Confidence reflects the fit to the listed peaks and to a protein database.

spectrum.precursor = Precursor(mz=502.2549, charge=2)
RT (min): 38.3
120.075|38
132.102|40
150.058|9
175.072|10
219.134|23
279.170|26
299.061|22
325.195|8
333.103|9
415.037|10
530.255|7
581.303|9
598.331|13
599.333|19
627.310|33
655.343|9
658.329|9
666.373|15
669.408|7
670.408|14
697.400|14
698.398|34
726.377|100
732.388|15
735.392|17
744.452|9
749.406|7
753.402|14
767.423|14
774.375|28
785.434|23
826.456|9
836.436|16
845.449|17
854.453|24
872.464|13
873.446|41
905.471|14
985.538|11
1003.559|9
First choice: APRPPFSTM
Estimated probability: 90%
Mods: none
Molecular formula: C45H70N12O12S
Calculated mass: 1002.4957 Da
Error: -0.4 ppm
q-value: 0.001
Precursor neutral mass: 1002.495 Da
Residues the ladder does not order: A1-R3, P4-F6
Assignments: 150.058 = y1, 325.195 = b3, 666.373 = b6, 735.392 = b7-H2O, 753.402 = b7, 826.456 = a8, 836.436 = b8-H2O, 854.453 = b8
Probable co-eluting peptide: VPKADSGAFL, 2+, precursor 502.77. Ions: 132.102 = y1, 279.170 = y2, 655.343 = b7, 726.377 = b8, 873.446 = b9, 905.471 = y9

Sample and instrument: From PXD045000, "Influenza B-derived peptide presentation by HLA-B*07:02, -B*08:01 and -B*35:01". Species sampled: Homo sapiens. The study identifies influenza B virus peptides presented by HLA-B*07:02, -B*08:01 and -B*35:01, using C1R B-lymphoblastoid cells transfected with each allele, infected with influenza B or left uninfected, and profiling HLA class I immunopeptidomes. This deposit holds the uninfected C1R.B*07:02 and C1R.B*35:01 samples, each split into 9 peptide fraction pools. Sample details: strain: C1R.B*07:02; material: B-lymphoblastoid cells; genotype: transfected with HLA-B*07:02; treatment: uninfected; extract: HLA class I peptides immunopurified with W6/32 antibody; fraction: pool 6. No protease digestion was performed before the peptides were measured. Measurements were performed with Q Exactive as the instrument.